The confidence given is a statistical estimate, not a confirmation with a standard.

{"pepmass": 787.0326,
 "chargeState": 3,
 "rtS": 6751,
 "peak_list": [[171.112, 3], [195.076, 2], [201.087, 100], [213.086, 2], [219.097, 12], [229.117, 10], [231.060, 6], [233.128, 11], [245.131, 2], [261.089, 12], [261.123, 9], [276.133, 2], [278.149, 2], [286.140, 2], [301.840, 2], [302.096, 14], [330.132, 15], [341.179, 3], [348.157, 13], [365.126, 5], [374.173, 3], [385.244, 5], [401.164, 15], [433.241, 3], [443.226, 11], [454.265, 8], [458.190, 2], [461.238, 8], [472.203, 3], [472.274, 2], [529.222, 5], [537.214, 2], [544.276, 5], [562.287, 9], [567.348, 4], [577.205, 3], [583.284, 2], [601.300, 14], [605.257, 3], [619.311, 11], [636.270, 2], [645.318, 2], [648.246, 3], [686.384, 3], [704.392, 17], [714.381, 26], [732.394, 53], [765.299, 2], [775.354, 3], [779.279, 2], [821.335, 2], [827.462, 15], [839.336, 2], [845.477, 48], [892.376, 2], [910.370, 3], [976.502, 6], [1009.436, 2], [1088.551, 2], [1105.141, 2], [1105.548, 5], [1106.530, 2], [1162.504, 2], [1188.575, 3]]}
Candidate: PYSITGIIMETC[Carbamidomethyl]FGAVDDAVEA [probable]
PTMs: carbamidomethylation on C12; Theoretical neutral mass: 2358.0760 Da; Bonds covered: 10 of 21; Species: Sordaria macrospora; Specificity: one end was not made by the enzyme
Ions assigned:
- 219.097: y2 +EA
- 261.123: b2 +PY
- 348.157: b3 +S
- 461.238: b4 +I
- 562.287: b5 +T
- 619.311: b6 +G
- 732.394: b7 +I
- 845.477: b8 +I
- 976.502: b9 +M
- 1105.548: b10 +E
- 201.087: y2-H2O
- 443.226: b4-H2O
- 544.276: b5-H2O
- 601.300: b6-H2O
- 714.381: b7-H2O
- 827.462: b8-H2O
- 1188.575: b11-H2O
- 233.128: a2
- 433.241: a4
- 704.392: a7
- 171.112: int. GI
- 229.117: int. VE
- 231.060: int. DD
- 245.131: int. IM
- 261.089: int. ME
- 276.133: int. FGA
- 286.140: int. AVD
- 302.096: int. DDA
- 330.132: int. VDD
- 365.126: int. C[Carbamidomethyl]FG
- 374.173: int. IME
- 385.244: int. ITGI
- 401.164: int. AVDD

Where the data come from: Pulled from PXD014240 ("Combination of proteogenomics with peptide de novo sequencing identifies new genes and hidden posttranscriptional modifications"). Sample: Sordaria macrospora. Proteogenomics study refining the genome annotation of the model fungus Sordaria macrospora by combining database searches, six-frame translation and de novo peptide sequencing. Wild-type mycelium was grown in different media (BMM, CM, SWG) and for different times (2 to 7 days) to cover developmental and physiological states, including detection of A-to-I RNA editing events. enzyme=trypsin.